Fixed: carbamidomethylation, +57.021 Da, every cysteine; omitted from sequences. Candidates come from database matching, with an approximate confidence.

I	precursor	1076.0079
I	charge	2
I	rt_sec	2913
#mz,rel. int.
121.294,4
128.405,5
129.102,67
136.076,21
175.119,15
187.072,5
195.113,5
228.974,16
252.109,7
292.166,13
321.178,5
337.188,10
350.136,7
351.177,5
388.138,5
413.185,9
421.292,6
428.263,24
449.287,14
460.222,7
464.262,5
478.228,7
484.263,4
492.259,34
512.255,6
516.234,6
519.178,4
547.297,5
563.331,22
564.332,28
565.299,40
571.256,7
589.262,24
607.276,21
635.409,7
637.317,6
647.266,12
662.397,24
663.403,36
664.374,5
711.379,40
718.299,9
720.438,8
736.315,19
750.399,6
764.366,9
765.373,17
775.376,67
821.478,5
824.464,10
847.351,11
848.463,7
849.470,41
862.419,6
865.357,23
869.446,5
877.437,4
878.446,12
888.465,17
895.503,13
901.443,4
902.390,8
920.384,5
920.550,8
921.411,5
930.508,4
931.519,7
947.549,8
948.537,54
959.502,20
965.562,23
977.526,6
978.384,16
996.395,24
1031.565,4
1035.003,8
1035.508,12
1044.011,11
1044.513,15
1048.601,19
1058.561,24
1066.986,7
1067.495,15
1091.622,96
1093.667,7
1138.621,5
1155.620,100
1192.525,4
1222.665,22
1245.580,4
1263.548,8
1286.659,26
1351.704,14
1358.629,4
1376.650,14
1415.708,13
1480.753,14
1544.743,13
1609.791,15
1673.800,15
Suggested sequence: EGYKEEEMPVALPADGM[+15.9949]IR
Assignment confidence: confident
Modifications: oxidation on M17
Formula: C92H147N23O32S2
Backbone bonds with an ion: 14 of 18
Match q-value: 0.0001
Neutral mass: 2150.001 Da
Order not shown by the fragments: E1-G2, P13-A14, G16-I18
Fragment matches:
1155.620 → y11
1091.622 → y11-CH4SO
775.376 → y7
711.379 → y7-CH4SO
492.259 → y4
1286.659 → y12
589.262 → b5-H2O
1058.561 → y10
428.263 → y4-CH4SO
996.395 → b8
865.357 → b7
1222.665 → y12-CH4SO
607.276 → b5
136.076 → immonium Y
959.502 → y9
736.315 → b6
888.465 → y8
978.384 → b8-H2O
1044.513 → precursor-CH4SO²⁺ 13C
175.119 → y1
1609.791 → y15-CH4SO
1673.800 → y15
1067.495 → precursor-NH3²⁺
1376.650 → b12
1480.753 → y14-CH4SO
1351.704 → y13-CH4SO
1415.708 → y13
1544.743 → b14
895.503 → y9-CH4SO
847.351 → b7-H2O
1044.011 → precursor-CH4SO²⁺
824.464 → y8-CH4SO
764.366 → b14-NH3²⁺
718.299 → b6-H2O
1263.548 → b11
478.228 → b4
1066.986 → precursor-H2O²⁺
350.136 → b3
460.222 → b4-H2O
516.234 → int(KEEE)
187.072 → b2
388.138 → int(EEE)
869.446 → y16-CH4SO²⁺
901.443 → y16²⁺
519.178 → int(EEEM)
1358.629 → b12-H2O
1192.525 → b10

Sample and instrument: The sample: organism: Metallosphaera javensis; material: whole cells; treatment: none (host monoculture). The proteins underwent trypsin digestion. Mass spectrometer Orbitrap Exploris 480, fragmentation HCD.